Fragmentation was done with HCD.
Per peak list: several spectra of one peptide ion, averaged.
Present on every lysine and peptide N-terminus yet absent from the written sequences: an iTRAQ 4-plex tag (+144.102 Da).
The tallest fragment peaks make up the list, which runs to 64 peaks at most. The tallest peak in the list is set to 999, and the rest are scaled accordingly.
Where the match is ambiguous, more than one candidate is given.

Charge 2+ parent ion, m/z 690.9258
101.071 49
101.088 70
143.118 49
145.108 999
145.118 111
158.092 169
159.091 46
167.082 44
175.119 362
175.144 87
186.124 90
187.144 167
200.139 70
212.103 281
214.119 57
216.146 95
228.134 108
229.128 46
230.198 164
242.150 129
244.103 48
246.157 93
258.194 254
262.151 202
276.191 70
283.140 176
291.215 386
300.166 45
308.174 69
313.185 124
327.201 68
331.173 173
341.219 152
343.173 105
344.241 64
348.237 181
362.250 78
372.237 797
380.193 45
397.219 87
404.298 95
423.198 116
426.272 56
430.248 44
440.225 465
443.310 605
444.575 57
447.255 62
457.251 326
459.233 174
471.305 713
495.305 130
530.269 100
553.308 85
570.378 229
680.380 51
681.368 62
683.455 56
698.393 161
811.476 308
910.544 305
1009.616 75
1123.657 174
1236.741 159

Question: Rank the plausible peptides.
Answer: LNVVIQLPNAR
Match confidence: near certain

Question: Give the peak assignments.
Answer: {"145.108": "cleaved tag", "372.237": "b2", "471.305": "b3", "443.310": "a3", "440.225": "y4-NH3", "175.119": "y1", "457.251": "y4", "811.476": "y7", "910.544": "y8", "212.103": "int(PN)", "258.194": "b1", "570.378": "b4", "283.140": "int(PNA)", "1123.657": "y10", "158.092": "y1-NH3", "230.198": "a1", "698.393": "y6", "341.219": "int(VIQ)", "242.150": "int(IQ)", "313.185": "int(NVV)", "343.173": "y3-NH3", "246.157": "y2", "186.124": "int(NV-CO)", "553.308": "y5-NH3", "1009.616": "y9", "344.241": "a2", "681.368": "y6-NH3", "214.119": "int(NV)", "683.455": "b5", "426.272": "int(NVVI)", "101.071": "imm(Q)", "229.128": "y2-NH3"}

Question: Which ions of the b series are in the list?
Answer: b1, b2, b3, b4 and b5.

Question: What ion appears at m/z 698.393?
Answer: That peak, m/z 698.393, is y6: the last 6 residues (QLPNAR), charge 1+.

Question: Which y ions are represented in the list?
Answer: y1, y2, y4, y6, y7, y8, y9 and y10.